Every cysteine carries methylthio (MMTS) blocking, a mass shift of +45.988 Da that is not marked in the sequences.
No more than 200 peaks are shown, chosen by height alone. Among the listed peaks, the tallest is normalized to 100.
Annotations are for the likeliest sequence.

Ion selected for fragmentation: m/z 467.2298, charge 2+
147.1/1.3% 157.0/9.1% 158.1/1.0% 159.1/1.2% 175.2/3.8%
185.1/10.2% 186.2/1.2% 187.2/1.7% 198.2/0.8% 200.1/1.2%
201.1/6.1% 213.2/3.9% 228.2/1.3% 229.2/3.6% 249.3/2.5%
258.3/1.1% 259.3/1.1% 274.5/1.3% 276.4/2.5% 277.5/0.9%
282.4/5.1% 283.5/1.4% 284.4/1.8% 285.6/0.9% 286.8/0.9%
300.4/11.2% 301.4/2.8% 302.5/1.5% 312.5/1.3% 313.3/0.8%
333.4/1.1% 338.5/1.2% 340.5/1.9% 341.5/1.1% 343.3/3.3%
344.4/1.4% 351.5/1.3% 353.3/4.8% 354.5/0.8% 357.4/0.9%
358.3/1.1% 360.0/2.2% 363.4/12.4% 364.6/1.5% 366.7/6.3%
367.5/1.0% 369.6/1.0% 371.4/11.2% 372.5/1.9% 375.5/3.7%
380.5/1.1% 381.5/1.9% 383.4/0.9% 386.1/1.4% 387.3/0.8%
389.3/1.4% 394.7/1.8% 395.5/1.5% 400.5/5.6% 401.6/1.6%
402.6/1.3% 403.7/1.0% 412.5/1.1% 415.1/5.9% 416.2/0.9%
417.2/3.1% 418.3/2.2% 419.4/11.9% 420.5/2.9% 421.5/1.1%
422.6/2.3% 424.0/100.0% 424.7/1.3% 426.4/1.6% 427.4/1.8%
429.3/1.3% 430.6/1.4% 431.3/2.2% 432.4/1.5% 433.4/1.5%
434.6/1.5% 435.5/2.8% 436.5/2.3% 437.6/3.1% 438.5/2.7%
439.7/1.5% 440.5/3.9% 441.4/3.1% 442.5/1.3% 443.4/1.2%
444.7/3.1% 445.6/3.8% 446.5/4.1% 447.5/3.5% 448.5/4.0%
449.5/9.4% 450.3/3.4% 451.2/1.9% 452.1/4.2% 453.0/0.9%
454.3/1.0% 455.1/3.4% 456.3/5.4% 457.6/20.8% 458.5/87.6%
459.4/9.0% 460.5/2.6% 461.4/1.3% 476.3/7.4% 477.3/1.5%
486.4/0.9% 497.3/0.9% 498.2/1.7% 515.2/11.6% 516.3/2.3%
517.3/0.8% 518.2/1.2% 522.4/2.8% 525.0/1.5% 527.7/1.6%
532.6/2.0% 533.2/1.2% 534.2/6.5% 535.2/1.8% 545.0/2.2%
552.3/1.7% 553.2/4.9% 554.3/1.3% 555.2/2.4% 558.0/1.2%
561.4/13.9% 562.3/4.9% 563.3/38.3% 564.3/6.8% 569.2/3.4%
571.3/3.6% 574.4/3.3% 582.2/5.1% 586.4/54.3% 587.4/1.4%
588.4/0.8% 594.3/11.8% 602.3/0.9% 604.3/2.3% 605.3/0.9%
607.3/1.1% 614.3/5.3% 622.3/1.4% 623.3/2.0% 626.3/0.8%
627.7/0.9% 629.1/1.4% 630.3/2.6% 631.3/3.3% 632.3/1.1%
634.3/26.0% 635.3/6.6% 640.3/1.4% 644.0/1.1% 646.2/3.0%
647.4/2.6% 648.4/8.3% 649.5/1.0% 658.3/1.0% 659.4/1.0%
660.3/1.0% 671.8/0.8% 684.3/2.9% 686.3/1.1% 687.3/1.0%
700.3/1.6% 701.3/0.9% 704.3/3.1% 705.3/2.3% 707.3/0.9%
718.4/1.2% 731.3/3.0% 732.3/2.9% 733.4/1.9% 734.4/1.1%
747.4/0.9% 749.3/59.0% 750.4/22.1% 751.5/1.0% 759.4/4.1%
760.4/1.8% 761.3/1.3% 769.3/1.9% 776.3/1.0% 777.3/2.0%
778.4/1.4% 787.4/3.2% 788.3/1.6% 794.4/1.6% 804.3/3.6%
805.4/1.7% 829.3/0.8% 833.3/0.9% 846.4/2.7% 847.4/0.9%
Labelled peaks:
a2	157.0
b2	185.1
b3	300.4
y3	363.4
y3 iso1	364.6
b4	371.4
b4 iso1	372.5
y8++	424.0
precursor-H2O++	458.5
y4	476.3
y4 iso1	477.3
y5	563.3
y5 iso1	564.3
b6	571.3
y6	634.3
y6 iso1	635.3
y7	749.3
y7 iso1	750.4
b8	787.4
b8 iso1	788.3
y8	846.4
y8 iso1	847.4
Ranking:
1) SPDASISEK, very strong
Elemental formula: C38H64N10O17 | Calculated mass: 932.4451 Da | Bonds covered: 7 of 8 | Protein: Peroxisomal multifunctional enzyme type 2 (BEMITA_LOCUS10599, A0A9P0AFH4) | Organism: Bemisia tabaci | Observed mass: 932.445 Da

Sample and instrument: Biological source: Bemisia tabaci. Conditions of this sample: material: whole adult insects; medium: cotton seedlings. The protein sample was treated with trypsin for digestion. Instrument: LTQ Orbitrap Velos. Fragment m/z values are accurate only to about 0.5.